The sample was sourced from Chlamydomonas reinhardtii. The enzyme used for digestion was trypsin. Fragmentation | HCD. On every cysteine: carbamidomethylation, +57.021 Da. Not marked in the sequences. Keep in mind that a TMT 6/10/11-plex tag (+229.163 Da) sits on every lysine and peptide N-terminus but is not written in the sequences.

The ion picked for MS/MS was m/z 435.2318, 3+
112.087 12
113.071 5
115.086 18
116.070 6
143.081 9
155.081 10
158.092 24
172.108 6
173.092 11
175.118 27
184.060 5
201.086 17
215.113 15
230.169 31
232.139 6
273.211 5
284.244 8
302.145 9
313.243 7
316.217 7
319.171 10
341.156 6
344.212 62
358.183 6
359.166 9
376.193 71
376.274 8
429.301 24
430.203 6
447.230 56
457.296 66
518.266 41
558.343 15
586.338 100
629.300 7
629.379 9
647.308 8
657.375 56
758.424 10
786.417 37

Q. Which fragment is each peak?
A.
* 175.12 = y1 +R
* 232.14 = y2 +G
* 319.17 = y3 +S
* 376.19 = y4 +G
* 447.23 = y5 +A
* 518.27 = y6 +A
* 647.31 = y7 +E
* 344.21 = b1 +N
* 457.30 = b2 +L
* 586.34 = b3 +E
* 657.38 = b4 +A
* 786.42 = b5 +E
* 158.09 = y1-17
* 215.11 = y2-17
* 302.15 = y3-17
* 358.18 = y4-18
* 359.17 = y4-17
* 430.20 = y5-17
* 629.30 = y7-18
* 316.22 = a1
* 429.30 = a2
* 558.34 = a3
* 629.38 = a4
* 758.42 = a5
* 115.09 = int(AA-28)
* 143.08 = int(AA)
* 173.09 = int(EA-28)
* 201.09 = int(EA)
* 112.09 = immonium R-17
* 230.17 = tag ion

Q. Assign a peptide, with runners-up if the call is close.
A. NLEAEAAGSGR
Chance of being right: 0.99
Could also be: none

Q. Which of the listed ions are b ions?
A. b1, b2, b3, b4 and b5.